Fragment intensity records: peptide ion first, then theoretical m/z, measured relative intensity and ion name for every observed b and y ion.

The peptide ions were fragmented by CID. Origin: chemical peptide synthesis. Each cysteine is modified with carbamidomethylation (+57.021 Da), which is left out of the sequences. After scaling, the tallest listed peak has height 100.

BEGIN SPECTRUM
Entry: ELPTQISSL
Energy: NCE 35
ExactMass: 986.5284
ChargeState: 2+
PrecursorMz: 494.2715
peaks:
682.377 / 100 b6; 419.250 / 71 y4; 306.166 / 53 y3; 769.409 / 42 b7; 569.293 / 34 b5; 856.441 / 32 b8; 219.134 / 22 y2; 745.409 / 8 y7;
243.134 / 7 b2; 441.234 / 4 b4; 547.309 / 4 y5; 648.356 / 2 y6
END SPECTRUM

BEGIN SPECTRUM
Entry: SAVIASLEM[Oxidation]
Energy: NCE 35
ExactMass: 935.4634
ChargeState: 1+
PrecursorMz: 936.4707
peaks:
771.425 / 100 b8; 679.333 / 52 y6; 495.212 / 44 y4; 642.382 / 44 b7; 566.249 / 40 y5; 529.298 / 21 b6; 442.266 / 16 b5; 778.401 / 14 y7;
408.180 / 9 y3; 295.096 / 6 y2; 371.229 / 5 b4; 849.439 / 2 y8
END SPECTRUM

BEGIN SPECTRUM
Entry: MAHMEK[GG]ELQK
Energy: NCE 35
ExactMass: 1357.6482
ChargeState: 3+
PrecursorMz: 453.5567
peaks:
614.311 / 100 y9++; 578.793 / 59 y8++; 606.779 / 25 b9++; 421.686 / 22 b6++; 517.298 / 20 y4; 388.255 / 19 y3; 542.749 / 19 b8++; 380.222 / 17 y5++;
444.743 / 14 y6++; 510.263 / 12 y7++; 600.227 / 12 b5; 340.144 / 11 b3; 486.207 / 11 b7++; 147.113 / 8 y1; 471.184 / 7 b4; 275.171 / 6 y2;
203.085 / 4 b2; 300.617 / 3 b5++; 759.436 / 3 y5; 888.479 / 2 y6; 971.407 / 2 b7; 1019.519 / 2 y7; 842.365 / 1 b6
END SPECTRUM

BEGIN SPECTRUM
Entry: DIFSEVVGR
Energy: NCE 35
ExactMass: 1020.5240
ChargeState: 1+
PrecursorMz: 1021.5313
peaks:
906.504 / 100 y8; 430.277 / 11 y4; 691.330 / 7 b6; 793.420 / 5 y7; 646.352 / 4 y6; 463.219 / 3 b4; 592.261 / 3 b5; 331.209 / 2 y3;
376.187 / 2 b3; 559.320 / 2 y5; 790.398 / 2 b7
END SPECTRUM

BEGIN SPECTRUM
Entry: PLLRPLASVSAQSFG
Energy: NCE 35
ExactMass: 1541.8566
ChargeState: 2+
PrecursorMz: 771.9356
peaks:
690.466 / 100 b6; 947.604 / 93 b9; 480.329 / 31 b4; 1034.636 / 27 b10; 596.267 / 26 y6; 761.503 / 24 b7; 1063.542 / 22 y11; 848.535 / 19 b8;
381.255 / 10 b7++; 666.867 / 10 y13++; 509.235 / 9 y5; 517.821 / 7 b10++; 695.336 / 7 y7; 1219.643 / 7 y12; 474.305 / 6 b9++; 853.405 / 6 y9;
438.198 / 5 y4; 734.420 / 5 b14++; 782.368 / 4 y8; 1332.727 / 4 y13; 324.228 / 3 b3; 553.340 / 3 b11++; 723.409 / 3 y14++; 966.489 / 3 y10;
424.771 / 2 b8++; 660.885 / 2 b13++; 1233.731 / 2 b12; 577.382 / 1 b5; 610.325 / 1 y12++
END SPECTRUM

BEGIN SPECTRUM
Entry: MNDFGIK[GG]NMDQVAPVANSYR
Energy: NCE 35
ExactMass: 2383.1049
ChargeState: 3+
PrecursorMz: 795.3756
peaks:
806.416 / 100 y7; 877.453 / 39 y8; 678.292 / 17 b6; 853.918 / 17 y14++; 403.711 / 16 y7++; 754.337 / 14 b12++; 610.294 / 13 y5; 732.849 / 11 y13++;
938.970 / 11 y16++; 1070.018 / 9 y18++; 704.803 / 8 b11++; 709.363 / 8 y6; 1012.505 / 8 y17++; 976.521 / 7 y9; 439.230 / 6 y8++; 920.429 / 6 b7;
1578.704 / 6 b13; 508.186 / 5 b4; 539.257 / 5 y4; 675.827 / 5 y12++; 910.460 / 5 y15++; 1104.580 / 5 y10; 361.118 / 4 b3; 1105.504 / 4 b19++;
552.793 / 3 y10++; 565.208 / 3 b5; 640.774 / 3 b10++; 887.916 / 3 b15++; 923.435 / 3 b16++; 1034.472 / 3 b8; 1127.039 / 3 y19++; 460.718 / 2 b7++;
488.764 / 2 y9++; 583.260 / 2 b9++; 838.382 / 2 b14++; 980.456 / 2 b17++; 1023.972 / 2 b18++; 1165.513 / 2 b9; 1219.607 / 2 y11; 1280.540 / 2 b10;
246.091 / 1 b2; 338.182 / 1 y2; 425.214 / 1 y3; 1507.667 / 1 b12
END SPECTRUM

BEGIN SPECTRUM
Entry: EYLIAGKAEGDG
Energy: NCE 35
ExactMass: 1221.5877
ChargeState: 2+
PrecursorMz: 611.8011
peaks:
704.321 / 100 y8; 633.284 / 74 y7; 574.285 / 57 b11++; 817.405 / 38 y9; 590.318 / 28 b5; 519.281 / 24 b4; 388.221 / 19 b7++; 406.197 / 19 b3;
930.489 / 16 y10; 576.262 / 15 y6; 975.515 / 13 b9; 293.113 / 10 b2; 465.748 / 9 y10++; 516.772 / 7 b10++; 409.206 / 5 y9++; 448.167 / 5 y5;
846.472 / 5 b8; 248.088 / 4 y3; 547.280 / 4 y11++; 775.435 / 4 b7; 1032.536 / 4 b10; 377.130 / 3 y4; 423.740 / 3 b8++; 488.261 / 3 b9++;
647.340 / 3 b6
END SPECTRUM

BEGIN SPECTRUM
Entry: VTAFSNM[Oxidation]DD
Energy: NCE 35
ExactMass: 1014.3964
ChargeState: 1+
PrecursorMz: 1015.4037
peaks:
815.288 / 100 y7; 882.366 / 86 b8; 744.250 / 79 y6; 597.182 / 63 y5; 767.339 / 39 b7; 510.150 / 33 y4; 620.304 / 24 b6; 916.335 / 17 y8;
396.107 / 16 y3; 419.229 / 2 b4; 506.261 / 2 b5
END SPECTRUM

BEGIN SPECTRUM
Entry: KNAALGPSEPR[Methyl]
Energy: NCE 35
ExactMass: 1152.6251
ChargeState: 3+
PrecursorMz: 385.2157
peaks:
300.161 / 100 y5++; 328.672 / 74 y6++; 555.325 / 71 b6; 498.303 / 54 b5; 370.208 / 34 b8++; 286.187 / 29 y2; 278.166 / 27 b6++; 502.262 / 19 y4;
513.272 / 17 y10++; 434.730 / 16 b9++; 189.135 / 14 y1; 243.145 / 12 b2; 314.182 / 11 b3; 599.315 / 11 y5; 415.230 / 10 y3; 249.655 / 8 b5++;
456.251 / 8 y9++; 483.256 / 6 b10++; 326.692 / 5 b7++; 385.219 / 5 b4; 420.732 / 5 y8++; 143.597 / 3 y2++; 157.595 / 3 b3++; 251.635 / 3 y4++;
656.336 / 3 y6
END SPECTRUM

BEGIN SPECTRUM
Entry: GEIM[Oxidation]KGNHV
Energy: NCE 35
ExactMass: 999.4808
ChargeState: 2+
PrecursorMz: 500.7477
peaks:
407.716 / 100 y7++; 442.208 / 81 b8++; 701.340 / 31 y6; 426.210 / 26 y4; 554.305 / 24 y5; 447.191 / 19 b4; 300.155 / 12 b3; 746.350 / 12 b7;
255.145 / 10 y2; 351.174 / 10 y6++; 814.424 / 10 y7; 187.071 / 7 b2; 883.409 / 2 b8
END SPECTRUM

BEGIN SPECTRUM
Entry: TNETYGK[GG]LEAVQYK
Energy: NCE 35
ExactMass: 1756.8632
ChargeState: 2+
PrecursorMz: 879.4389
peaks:
1149.626 / 100 y9; 850.467 / 84 y7; 1150.537 / 81 b9; 737.383 / 65 y6; 608.340 / 56 y5; 1312.690 / 41 y10; 1320.643 / 38 b11; 438.235 / 35 y3;
537.303 / 29 y4; 609.251 / 27 b5; 908.411 / 25 b7; 1021.495 / 22 b8; 1092.605 / 22 y8; 1413.737 / 22 y11; 310.176 / 17 y2; 771.894 / 16 y12++;
1448.702 / 14 b12; 1221.575 / 13 b10; 707.372 / 12 y11++; 345.140 / 10 b3; 446.188 / 9 b4; 806.386 / 9 b13++; 828.915 / 8 y13++; 1611.765 / 7 b13;
575.772 / 6 b9++; 656.848 / 6 y10++; 1542.780 / 4 y12; 546.806 / 3 y8++; 666.273 / 3 b6; 660.825 / 1 b11++; 724.854 / 1 b12++
END SPECTRUM

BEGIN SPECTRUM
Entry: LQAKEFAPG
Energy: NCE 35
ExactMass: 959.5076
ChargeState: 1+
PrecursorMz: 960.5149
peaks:
788.430 / 100 b7; 717.393 / 10 b6; 570.325 / 4 b5; 719.372 / 2 y7; 885.483 / 2 b8
END SPECTRUM

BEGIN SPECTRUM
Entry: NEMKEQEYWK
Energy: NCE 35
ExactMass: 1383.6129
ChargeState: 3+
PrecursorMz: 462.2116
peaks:
571.271 / 100 y8++; 505.751 / 19 y7++; 445.190 / 18 b7++; 635.792 / 16 y9++; 244.093 / 15 b2; 496.255 / 11 y3; 625.298 / 8 y4; 333.192 / 3 y2;
375.133 / 3 b3; 441.703 / 3 y6++; 632.271 / 3 b5; 882.399 / 3 y6
END SPECTRUM

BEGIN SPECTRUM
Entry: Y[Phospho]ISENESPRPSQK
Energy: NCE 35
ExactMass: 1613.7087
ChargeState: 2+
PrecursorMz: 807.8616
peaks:
629.805 / 100 y11++; 799.442 / 86 y7; 712.410 / 50 y6; 1156.467 / 38 b9; 1042.528 / 29 y9; 459.256 / 27 y4; 928.485 / 15 y8; 586.289 / 11 y10++;
357.121 / 8 b2; 1258.602 / 8 y11; 521.767 / 7 y9++; 687.239 / 6 b5; 903.313 / 6 b7; 615.357 / 5 y5; 686.347 / 5 y12++; 1468.610 / 5 b12;
444.153 / 4 b3; 816.281 / 4 b6; 1171.570 / 4 y10; 573.196 / 3 b4; 734.809 / 2 b12++; 362.203 / 1 y3
END SPECTRUM